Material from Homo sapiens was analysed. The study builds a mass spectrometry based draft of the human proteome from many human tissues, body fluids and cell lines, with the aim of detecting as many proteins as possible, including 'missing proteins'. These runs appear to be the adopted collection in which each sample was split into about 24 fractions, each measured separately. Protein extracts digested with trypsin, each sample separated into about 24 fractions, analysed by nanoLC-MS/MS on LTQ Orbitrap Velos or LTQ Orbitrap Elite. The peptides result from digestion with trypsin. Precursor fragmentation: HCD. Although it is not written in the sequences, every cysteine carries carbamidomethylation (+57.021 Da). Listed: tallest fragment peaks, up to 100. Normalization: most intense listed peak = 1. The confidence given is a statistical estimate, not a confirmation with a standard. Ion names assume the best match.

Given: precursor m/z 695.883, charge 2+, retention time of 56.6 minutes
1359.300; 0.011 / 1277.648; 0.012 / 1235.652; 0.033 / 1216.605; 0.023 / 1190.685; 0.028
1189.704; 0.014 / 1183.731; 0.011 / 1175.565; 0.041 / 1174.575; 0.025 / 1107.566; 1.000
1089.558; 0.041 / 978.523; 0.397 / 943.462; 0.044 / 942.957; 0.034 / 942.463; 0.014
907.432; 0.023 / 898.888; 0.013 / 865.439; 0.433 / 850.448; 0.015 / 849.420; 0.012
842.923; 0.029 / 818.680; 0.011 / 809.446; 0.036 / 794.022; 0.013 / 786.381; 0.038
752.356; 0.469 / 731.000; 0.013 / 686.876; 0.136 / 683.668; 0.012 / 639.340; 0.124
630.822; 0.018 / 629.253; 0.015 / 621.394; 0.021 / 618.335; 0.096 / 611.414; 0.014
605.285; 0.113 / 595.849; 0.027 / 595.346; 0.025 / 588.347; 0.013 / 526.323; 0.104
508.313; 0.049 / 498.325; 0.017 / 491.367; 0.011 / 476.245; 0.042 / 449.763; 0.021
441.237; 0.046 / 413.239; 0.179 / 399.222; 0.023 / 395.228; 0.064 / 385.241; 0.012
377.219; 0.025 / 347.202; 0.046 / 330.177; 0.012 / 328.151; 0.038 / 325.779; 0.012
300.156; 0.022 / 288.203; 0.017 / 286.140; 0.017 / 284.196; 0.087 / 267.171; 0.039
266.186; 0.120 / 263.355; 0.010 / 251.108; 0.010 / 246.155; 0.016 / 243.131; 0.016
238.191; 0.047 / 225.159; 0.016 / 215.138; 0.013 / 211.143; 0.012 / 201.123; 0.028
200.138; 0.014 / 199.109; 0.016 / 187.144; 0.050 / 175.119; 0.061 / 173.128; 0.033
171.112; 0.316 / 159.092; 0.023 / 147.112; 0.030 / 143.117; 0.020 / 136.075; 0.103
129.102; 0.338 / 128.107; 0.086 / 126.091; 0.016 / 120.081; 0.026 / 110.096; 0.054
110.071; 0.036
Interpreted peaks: 1107.566 y9, 752.356 y6, 865.439 y7, 978.523 y8, 413.239 b3, 686.876 precursor-18^2, 266.186 b2-18, 605.285 y5, 526.323 b4, 618.335 y10^2, 284.196 b2, 128.107 a1, 395.228 b3-18, 175.119 y1, 508.313 b4-18, 347.202 y3, 476.245 y4, 1089.558 y9-18, 267.171 b2-17, 1235.652 y10, 120.081 immonium F, 621.394 b5-18, 498.325 a4, 246.155 y2, 330.177 y3-17, 385.241 a3
Proposed peptide: (ac)-LKELIFEETAR (confidence 0.99)
PTMs: acetylation on the N-terminus | Chemical formula: C63H103N15O20 | Theoretical neutral mass: 1389.7504 Da | Backbone bonds with an ion: 10 of 10 | Protein: Mitogen-activated protein kinase 1 (MAPK1, P28482) | Species: Homo sapiens | Residues whose order the peaks leave open: none